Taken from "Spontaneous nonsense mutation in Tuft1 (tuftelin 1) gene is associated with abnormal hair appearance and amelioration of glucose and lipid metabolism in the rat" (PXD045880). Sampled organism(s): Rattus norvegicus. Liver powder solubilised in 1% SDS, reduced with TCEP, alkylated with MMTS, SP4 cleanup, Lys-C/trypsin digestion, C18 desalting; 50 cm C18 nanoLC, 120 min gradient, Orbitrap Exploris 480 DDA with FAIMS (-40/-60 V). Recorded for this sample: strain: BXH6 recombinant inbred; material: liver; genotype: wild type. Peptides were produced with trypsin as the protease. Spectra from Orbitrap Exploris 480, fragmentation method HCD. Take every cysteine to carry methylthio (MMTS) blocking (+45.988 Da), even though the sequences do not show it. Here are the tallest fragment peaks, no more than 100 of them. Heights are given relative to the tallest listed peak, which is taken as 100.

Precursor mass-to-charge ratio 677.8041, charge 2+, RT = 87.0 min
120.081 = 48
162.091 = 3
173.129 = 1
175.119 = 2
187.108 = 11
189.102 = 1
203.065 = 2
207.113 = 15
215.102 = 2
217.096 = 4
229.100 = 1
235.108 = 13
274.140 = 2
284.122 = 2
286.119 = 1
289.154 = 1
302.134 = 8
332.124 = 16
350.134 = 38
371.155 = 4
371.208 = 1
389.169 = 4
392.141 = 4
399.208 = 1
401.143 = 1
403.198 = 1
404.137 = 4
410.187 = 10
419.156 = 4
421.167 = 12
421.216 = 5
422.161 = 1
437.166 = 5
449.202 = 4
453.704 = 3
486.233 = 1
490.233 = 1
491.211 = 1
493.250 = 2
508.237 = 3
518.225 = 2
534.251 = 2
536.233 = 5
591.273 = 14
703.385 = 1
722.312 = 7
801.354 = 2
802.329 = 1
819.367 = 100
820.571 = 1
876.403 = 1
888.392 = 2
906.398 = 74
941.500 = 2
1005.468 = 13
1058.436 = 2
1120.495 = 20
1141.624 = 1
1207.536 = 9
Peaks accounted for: {"175.119": "y1 +R", "421.167": "y3 +PC", "534.251": "y4 +L", "591.273": "y5 +G", "722.312": "y6 +M", "819.367": "y7 +P", "410.187": "y7(2+)", "906.398": "y8 +S", "453.704": "y8(2+)", "1005.468": "y9 +V", "1120.495": "y10 +D", "1207.536": "y11 +S", "235.108": "b2 +FS", "350.134": "b3 +D", "449.202": "b4 +V", "536.233": "b5 +S", "404.137": "y3-17", "888.392": "y8-18", "217.096": "b2-18", "332.124": "b3-18", "518.225": "b5-18", "207.113": "a2", "508.237": "a5", "187.108": "int VS", "203.065": "int SD", "215.102": "int DV", "229.100": "int PM", "284.122": "int SDV-18", "286.119": "int PMG", "302.134": "int SDV", "389.169": "int SDVS", "399.208": "int PMGL", "120.081": "immonium F"}
Ranked matches: {"FSDVSPMGLPCR": "99%"}
Precursor error: +4.2 ppm
Bond coverage: 10 of 11
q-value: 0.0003
Species: Rattus norvegicus
Order not shown by the fragments: P10-C11